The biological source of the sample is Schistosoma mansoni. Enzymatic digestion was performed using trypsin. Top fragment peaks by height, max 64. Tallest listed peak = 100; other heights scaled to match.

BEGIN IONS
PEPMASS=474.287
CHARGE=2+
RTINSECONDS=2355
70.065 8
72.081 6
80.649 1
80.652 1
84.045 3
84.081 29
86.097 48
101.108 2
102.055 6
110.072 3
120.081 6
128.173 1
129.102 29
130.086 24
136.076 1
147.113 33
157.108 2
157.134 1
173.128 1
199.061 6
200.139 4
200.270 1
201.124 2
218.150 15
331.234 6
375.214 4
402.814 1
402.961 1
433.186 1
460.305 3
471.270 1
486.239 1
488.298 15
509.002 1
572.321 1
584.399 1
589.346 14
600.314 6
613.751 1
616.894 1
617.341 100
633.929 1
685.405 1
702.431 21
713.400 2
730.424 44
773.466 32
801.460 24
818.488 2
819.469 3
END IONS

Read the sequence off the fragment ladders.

Precursor: m/z 474.287; charge: 2+; neutral mass: 946.559 Da.

Start at 19.018 (water plus a proton) and follow the y series from the C-terminus:
y1 147.113: +128.095 = K
y2 218.150: +71.037 = A
y3 331.234: +113.084 = L/I
From the final y ion to the whole peptide (MH+): 616.33 = an unread stretch

From a start of one proton (1.007), the b ions read from the N-terminal end:
b? 375.214: +374.207 = an unread stretch
b? 488.298: +113.084 = L/I
b? 617.341: +129.043 = E
b? 730.424: +113.083 = L/I
b? 801.460: +71.036 = A
From the end of the b ladder to the whole peptide (MH+, less water): 128.10 = K

Together the steps give [374.207]LELAK, with each open stretch written as its mass. L stands for leucine or isoleucine, which have the same mass.

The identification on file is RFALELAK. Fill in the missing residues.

374.207 = RFA (calculated 374.207)
Calculated mass 946.560 Da; observed 946.559 Da.

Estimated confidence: 99%
Fragment assignments: 84.045 = imm E-18, 84.081 = imm K-17, 86.097 = imm L/I, 101.108 = imm K, 102.055 = imm E, 120.081 = imm F, 129.102 = y1-18, 130.086 = y1-17, 147.113 = y1, 200.139 = y2-18, 201.124 = y2-17, 218.150 = y2, 331.234 = y3, 375.214 = b3, 460.305 = a4, 471.270 = b4-17, 488.298 = b4, 589.346 = a5, 600.314 = b5-17, 617.341 = b5, 702.431 = a6, 713.400 = b6-17, 730.424 = b6, 773.466 = a7, 801.460 = b7